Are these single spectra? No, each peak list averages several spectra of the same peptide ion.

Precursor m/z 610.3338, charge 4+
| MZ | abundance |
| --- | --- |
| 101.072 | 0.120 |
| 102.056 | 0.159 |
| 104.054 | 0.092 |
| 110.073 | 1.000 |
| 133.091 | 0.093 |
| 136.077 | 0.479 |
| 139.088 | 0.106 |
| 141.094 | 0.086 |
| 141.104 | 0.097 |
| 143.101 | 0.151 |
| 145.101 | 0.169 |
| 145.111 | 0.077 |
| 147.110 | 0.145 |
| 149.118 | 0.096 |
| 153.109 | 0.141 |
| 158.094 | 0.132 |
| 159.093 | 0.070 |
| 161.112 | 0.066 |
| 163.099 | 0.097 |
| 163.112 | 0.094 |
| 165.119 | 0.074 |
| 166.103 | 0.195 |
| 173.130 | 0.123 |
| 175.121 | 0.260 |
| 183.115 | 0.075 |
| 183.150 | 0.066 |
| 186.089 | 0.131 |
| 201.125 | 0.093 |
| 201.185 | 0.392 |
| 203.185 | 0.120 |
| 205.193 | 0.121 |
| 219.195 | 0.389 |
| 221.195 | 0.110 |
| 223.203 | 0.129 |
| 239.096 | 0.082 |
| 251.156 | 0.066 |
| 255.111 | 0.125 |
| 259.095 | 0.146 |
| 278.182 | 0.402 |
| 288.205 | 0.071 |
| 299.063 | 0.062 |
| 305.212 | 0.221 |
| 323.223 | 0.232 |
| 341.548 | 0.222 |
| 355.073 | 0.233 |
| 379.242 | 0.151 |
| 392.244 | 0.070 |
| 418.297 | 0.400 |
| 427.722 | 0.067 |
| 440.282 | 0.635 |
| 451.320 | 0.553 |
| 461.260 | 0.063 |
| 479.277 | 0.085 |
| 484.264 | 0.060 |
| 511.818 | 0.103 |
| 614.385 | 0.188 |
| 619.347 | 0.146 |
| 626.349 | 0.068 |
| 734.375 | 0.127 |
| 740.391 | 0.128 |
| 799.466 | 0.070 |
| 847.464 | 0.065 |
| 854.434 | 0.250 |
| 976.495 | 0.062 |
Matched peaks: y1 (451.320) | y2 (614.385) | y4 (799.466) | b1 (392.244) | b2 (479.277) | b3 (626.349) | b4 (740.391) | b5 (854.434) | imm(Y) (136.077) | intact tag (305.212)
Proposed sequence: [+304.2054]-SSFNNINASISSINAYK[+304.2054]
Estimated probability: 0.99
Formula: C93[13C]14H172N28[15N]2O34 | Calculated monoisotopic mass: 2437.3063 Da | Share of listed intensity explained: 19% | Cleavages seen: 8 of 16 | Protein match: Outer membrane protein TolC (tolC, P02930) | Organism: Escherichia coli | Order taken from the database: I6-I13, N14-A15

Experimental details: Sample origin: Escherichia coli. The peptide ions were fragmented by HCD.